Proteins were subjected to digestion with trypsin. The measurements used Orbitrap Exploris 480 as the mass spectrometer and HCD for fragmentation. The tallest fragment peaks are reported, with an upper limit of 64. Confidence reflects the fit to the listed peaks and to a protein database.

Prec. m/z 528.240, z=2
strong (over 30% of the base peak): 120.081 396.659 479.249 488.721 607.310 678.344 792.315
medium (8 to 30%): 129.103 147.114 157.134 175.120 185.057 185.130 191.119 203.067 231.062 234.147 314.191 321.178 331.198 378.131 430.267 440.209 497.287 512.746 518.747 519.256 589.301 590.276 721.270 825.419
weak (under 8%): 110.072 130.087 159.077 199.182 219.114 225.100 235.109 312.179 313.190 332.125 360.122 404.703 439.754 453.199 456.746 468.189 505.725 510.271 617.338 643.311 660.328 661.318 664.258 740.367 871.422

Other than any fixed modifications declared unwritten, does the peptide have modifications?
No, none to report.

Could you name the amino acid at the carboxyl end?
Lysine [K].

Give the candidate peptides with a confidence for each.
DDFAQGTSSK (99%)

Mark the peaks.
120.081 -> imm. F; 678.344 -> y7; 479.249 -> y5; 607.310 -> y6; 129.103 -> y1-H2O; 231.062 -> b2; 590.276 -> y6-NH3; 825.419 -> y8; 378.131 -> b3; 203.067 -> a2; 147.114 -> y1; 321.178 -> y3; 589.301 -> y6-H2O; 234.147 -> y2; 191.119 -> int(FA-CO); 661.318 -> y7-NH3; 404.703 -> y8-NH3^2; 159.077 -> int(GT); 219.114 -> int(FA); 660.328 -> y7-H2O; 130.087 -> y1-NH3; 360.122 -> b3-H2O

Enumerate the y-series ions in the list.
y1, y2, y3, y5, y6, y7 and y8.